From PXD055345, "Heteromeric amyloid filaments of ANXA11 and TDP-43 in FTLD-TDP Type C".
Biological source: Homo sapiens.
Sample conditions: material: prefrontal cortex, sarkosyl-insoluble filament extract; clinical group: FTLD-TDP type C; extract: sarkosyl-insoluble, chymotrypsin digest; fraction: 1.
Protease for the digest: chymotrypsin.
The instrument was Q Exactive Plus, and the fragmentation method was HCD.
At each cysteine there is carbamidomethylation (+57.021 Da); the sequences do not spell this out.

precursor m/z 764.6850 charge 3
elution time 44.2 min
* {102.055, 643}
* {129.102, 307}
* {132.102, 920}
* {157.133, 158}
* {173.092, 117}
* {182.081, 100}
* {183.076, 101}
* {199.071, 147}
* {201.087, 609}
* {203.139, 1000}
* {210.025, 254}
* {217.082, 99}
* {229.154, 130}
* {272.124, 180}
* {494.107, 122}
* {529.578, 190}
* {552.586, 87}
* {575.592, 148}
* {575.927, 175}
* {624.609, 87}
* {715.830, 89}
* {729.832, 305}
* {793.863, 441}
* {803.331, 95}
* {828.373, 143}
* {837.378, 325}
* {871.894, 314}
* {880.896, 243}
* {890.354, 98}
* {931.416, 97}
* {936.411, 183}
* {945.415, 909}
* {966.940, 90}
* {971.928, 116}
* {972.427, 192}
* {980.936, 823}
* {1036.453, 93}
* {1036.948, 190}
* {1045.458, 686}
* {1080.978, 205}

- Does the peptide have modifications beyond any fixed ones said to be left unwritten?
  None to report.

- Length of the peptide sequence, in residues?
  21 residues in total.

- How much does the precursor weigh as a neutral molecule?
  2291.033 Da, obtained as 3 × (m/z − 1.00728).

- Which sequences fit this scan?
  VGNKCDESPSREVQSSEAEAL
Estimated confidence: near certain

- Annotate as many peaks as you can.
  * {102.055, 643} imm(E)
* {129.102, 307} a(2)
* {132.102, 920} y(1)
* {157.133, 158} ?
* {173.092, 117} int. EA-CO
* {182.081, 100} ?
* {183.076, 101} int. EA-H2O
* {199.071, 147} int. ES-H2O
* {201.087, 609} int. EA
* {203.139, 1000} y(2)
* {210.025, 254} ?
* {217.082, 99} int. ES
* {229.154, 130} ?
* {272.124, 180} int. SPS
* {494.107, 122} ?
* {529.578, 190} ?
* {552.586, 87} ?
* {575.592, 148} ?
* {575.927, 175} ?
* {624.609, 87} ?
* {715.830, 89} ?
* {729.832, 305} b(13)(2+)
* {793.863, 441} b(14)(2+)
* {803.331, 95} b(7)
* {828.373, 143} b(15)-H2O(2+)
* {837.378, 325} b(15)(2+)
* {871.894, 314} b(16)-H2O(2+)
* {880.896, 243} b(16)(2+)
* {890.354, 98} ?
* {931.416, 97} ?
* {936.411, 183} b(17)-H2O(2+)
* {945.415, 909} b(17)(2+)
* {966.940, 90} ?
* {971.928, 116} b(18)-H2O(2+)
* {972.427, 192} b(18)-NH3(2+)
* {980.936, 823} b(18)(2+)
* {1036.453, 93} b(19)-H2O(2+)
* {1036.948, 190} b(19)-NH3(2+)
* {1045.458, 686} b(19)(2+)
* {1080.978, 205} b(20)(2+)

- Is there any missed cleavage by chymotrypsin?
  It has none.

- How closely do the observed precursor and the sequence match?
  Compared with the calculated m/z (764.6851), the error amounts to -0.2 ppm.